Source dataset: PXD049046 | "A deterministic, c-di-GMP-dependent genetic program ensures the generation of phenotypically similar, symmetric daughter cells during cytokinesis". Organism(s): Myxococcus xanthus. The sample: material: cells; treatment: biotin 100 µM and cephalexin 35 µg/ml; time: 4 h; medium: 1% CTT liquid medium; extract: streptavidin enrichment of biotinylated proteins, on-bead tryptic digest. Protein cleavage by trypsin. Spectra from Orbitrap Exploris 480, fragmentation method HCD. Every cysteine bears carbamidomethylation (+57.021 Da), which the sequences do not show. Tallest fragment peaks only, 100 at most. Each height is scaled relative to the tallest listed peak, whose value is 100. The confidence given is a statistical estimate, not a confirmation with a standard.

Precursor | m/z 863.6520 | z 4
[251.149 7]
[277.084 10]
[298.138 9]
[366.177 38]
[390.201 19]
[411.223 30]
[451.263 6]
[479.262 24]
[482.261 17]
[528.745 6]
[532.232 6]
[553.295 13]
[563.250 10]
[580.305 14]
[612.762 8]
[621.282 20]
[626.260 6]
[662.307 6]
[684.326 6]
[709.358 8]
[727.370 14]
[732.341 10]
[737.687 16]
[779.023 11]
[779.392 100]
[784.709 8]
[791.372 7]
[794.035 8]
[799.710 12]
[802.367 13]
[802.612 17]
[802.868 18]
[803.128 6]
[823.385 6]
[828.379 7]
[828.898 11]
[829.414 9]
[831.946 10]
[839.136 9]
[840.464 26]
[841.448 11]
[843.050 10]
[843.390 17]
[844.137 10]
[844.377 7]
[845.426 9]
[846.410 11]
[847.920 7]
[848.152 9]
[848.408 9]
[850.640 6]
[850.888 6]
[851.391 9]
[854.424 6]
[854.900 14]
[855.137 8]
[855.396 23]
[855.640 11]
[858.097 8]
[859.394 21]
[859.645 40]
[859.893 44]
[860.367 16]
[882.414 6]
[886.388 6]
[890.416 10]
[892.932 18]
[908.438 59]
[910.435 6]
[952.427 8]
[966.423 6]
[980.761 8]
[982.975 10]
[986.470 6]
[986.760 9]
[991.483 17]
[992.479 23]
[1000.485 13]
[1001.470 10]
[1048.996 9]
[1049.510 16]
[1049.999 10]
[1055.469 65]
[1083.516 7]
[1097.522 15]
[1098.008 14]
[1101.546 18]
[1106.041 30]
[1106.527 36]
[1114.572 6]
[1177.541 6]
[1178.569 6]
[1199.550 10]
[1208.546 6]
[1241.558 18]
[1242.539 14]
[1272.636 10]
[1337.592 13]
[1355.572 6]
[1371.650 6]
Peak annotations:
411.223  y3
482.261  y4
553.295  y5
779.392  y7
390.201  y7(2+)
908.438  y8
1055.469  y9
1241.558  y10
621.282  y10(2+)
1355.572  y11
366.177  b3
479.262  b4
580.305  b5
727.370  b6
840.464  b7
1000.485  b8
1101.546  b9
828.898  b14(2+)
892.932  b16(2+)
1048.996  b19(2+)
1106.041  b20(2+)
737.687  b20(3+)
799.710  b21(3+)
890.416  y8-H2O
612.762  y10-NH3(2+)
1337.592  y11-H2O
709.358  b6-H2O
1083.516  b9-H2O
982.975  b18-H2O(2+)
1097.522  b20-NH3(2+)
451.263  a4
859.394  precursor-NH3(4+)
251.149  internal-HL
277.084  internal-M(ox)E
298.138  internal-PEA
859.645  precursor-NH3(4+)+i
859.893  precursor-NH3(4+)+2i
Sequence: VEHLTFICTPNKTDAGPTNNWM(ox)EPEAAYTK [secure]
PTMs: oxidation on M22
Explained intensity: 56%
Backbone bonds with an ion: 17 of 29
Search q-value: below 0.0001
From protein: Phosphoenolpyruvate carboxykinase [GTP] (pckG, A0AAE6KWQ7)
Residues: 83-112
Organism: Myxococcus xanthus